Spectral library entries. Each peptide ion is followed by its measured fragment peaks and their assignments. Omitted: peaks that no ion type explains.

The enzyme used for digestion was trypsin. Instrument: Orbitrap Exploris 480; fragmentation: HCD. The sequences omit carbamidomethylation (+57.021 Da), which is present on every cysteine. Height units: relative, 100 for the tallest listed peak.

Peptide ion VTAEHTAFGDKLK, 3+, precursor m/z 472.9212
(102.055, 19) = immonium E
(110.071, 29) = immonium H
(120.081, 12) = immonium F
(129.102, 85) = y1-H2O
(130.086, 20) = y1-NH3
(147.113, 53) = y1
(173.092, 18) = int. TA
(173.128, 56) = a2
(183.112, 12) = b2-H2O
(201.123, 39) = b2
(260.196, 18) = y2
(338.144, 11) = int. AEH
(388.291, 12) = y3
(499.775, 12) = y9-H2O++
(508.778, 22) = y9++
(560.343, 16) = y5
(564.295, 13) = y10-H2O++
(573.297, 11) = y10++
(599.814, 12) = y11-H2O++
(608.819, 50) = y11++
(650.339, 24) = y12-H2O++
(659.342, 100) = y12++
(707.410, 24) = y6
(778.446, 24) = y7
(879.493, 30) = y8
Confidence: 0.99

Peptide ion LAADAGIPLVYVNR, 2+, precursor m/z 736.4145
(136.076, 7) = immonium Y
(157.133, 7) = a2
(185.129, 12) = b2
(371.192, 19) = b4
(499.251, 13) = b6
(551.296, 7) = y4
(860.498, 100) = y7
(1030.607, 19) = y9
(1216.667, 8) = y11
Confidence: 0.99

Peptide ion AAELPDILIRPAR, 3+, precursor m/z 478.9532
(102.055, 83) = immonium E
(115.087, 51) = a2
(143.082, 61) = b2
(175.119, 13) = y1
(201.087, 9) = int. AE
(201.123, 12) = int. DI-CO
(213.087, 6) = int. PD
(229.118, 17) = int. DI
(272.124, 34) = b3
(419.784, 25) = y7++
(525.824, 100) = y9++
(582.368, 30) = y10++
(637.883, 9) = y11-H2O++
(646.888, 44) = y11++
Confidence: 0.99